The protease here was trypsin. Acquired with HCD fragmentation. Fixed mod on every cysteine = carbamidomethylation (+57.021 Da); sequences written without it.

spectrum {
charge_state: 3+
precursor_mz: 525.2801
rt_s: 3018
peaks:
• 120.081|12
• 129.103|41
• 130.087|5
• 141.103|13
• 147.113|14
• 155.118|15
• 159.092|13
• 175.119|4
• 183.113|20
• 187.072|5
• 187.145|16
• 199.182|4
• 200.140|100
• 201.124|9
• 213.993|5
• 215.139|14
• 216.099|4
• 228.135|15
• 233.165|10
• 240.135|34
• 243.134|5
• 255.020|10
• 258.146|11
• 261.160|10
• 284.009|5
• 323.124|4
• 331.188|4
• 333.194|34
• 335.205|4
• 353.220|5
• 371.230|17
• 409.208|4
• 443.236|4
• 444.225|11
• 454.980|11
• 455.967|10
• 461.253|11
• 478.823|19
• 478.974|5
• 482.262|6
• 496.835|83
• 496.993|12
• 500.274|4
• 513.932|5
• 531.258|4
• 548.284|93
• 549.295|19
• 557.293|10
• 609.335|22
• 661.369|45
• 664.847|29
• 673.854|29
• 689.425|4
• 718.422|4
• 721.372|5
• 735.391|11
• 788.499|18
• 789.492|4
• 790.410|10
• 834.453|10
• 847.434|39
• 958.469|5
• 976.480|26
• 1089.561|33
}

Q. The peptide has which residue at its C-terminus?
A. Lysine (K)

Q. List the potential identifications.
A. NIEKLEGELSQWK
Confidence in the match: confident

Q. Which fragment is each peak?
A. 129.103 y(1)-H2O, 130.087 y(1)-NH3, 147.113 y(1), 159.092 imm(W), 183.113 LS-H2O internal, 187.072 EG internal, 200.140 a(2), 201.124 LS internal, 215.139 IE-CO internal, 216.099 SQ internal, 228.135 b(2), 240.135 EK-H2O internal, 243.134 IE internal, 258.146 EK internal, 331.188 y(5)++, 333.194 y(2), 353.220 IEK-H2O internal, 371.230 IEK internal, 444.225 y(3)-NH3, 461.253 y(3), 500.274 EKLE internal, 531.258 y(4)-NH3, 548.284 y(4), 557.293 b(10)++, 609.335 y(10)++, 661.369 y(5), 664.847 y(11)-H2O++, 673.854 y(11)++, 790.410 y(6), 847.434 y(7), 958.469 y(8)-H2O, 976.480 y(8), 1089.561 y(9)

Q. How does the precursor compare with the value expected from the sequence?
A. Using the theoretical m/z of 525.2789, one obtains an error of +2.3 ppm.

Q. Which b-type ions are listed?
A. b2 and b10.

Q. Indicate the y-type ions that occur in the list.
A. y1, y2, y3, y4, y5, y6, y7, y8, y9, y10 and y11.